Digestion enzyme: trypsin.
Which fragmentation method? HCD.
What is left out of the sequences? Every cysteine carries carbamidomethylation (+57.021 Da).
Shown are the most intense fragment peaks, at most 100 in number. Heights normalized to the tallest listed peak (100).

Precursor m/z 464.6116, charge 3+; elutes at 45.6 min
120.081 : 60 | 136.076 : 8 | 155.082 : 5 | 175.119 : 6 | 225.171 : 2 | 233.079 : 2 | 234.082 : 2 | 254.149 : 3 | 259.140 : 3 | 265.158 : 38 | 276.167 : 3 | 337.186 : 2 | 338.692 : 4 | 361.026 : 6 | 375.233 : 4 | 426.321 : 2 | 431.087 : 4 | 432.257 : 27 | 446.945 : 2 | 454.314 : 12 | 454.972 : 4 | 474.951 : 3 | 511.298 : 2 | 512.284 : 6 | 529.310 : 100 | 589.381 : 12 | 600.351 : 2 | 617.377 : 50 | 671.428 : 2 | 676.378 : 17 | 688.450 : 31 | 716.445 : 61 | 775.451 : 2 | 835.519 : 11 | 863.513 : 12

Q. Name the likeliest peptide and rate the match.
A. RILAYVFPGVTR
ID confidence: 0.99
Competing matches: none

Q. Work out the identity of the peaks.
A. 175.119: y1 +R; 276.167: y2 +T; 375.233: y3 +V; 432.257: y4 +G; 529.310: y5 +P; 265.158: y5++; 676.378: y6 +F; 338.692: y6++; 775.451: y7 +V; 337.186: y9+++ +AY; 454.314: b4; 617.377: b5 +Y; 716.445: b6 +V; 863.513: b7 +F; 259.140: y2-NH3; 511.298: y5-H2O; 512.284: y5-NH3; 600.351: b5-NH3; 426.321: a4; 589.381: a5; 688.450: a6; 835.519: a7; 155.082: internal PG; 254.149: internal PGV; 120.081: imm(F); 136.076: imm(Y)